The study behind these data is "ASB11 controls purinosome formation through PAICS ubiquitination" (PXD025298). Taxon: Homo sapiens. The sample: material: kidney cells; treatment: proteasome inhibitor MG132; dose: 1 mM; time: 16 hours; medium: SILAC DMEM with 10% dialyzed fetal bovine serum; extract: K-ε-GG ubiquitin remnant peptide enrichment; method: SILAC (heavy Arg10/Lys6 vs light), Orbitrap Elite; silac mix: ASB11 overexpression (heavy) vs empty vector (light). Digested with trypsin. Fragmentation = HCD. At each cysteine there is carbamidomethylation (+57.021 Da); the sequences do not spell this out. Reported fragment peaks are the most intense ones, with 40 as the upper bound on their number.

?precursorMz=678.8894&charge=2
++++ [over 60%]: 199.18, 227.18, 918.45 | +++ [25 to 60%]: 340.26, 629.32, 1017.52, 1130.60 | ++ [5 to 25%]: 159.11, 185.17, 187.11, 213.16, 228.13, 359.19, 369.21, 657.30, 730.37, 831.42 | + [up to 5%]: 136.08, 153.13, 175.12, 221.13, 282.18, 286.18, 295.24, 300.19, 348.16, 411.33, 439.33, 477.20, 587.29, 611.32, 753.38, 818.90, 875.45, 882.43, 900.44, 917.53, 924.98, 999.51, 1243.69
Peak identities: y1+ +K(+6) (153.13) | y3+ +SE (369.21) | y5+ +PY (629.32) | y6+ +T (730.37) | y7+ +T (831.42) | y8+ +S (918.45) | y9+ +V (1017.52) | y10+ +I (1130.60) | y11+ +L (1243.69) | b2+ +LL (227.18) | b3+ +I (340.26) | b4+ +V (439.33) | y5-H2O+ (611.32) | y8-H2O+ (900.44) | y9-H2O+ (999.51) | a2+ (199.18) | a4+ (411.33) | internal VS-CO (159.11) | internal IV-CO (185.17) | internal VS (187.11) | internal IV (213.16) | internal IVS-H2O (282.18) | internal IVS (300.19) | internal PYS (348.16) | internal PYSE (477.20) | immonium Y (136.08)
Candidate: LLIVSTTPYSEK(+6)
Reliability: 99%
Molecular formula: C56[13C]6H103N13O20; Precursor error: -0.1 ppm; Bonds covered: 9 of 11; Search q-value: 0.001; Organism: Homo sapiens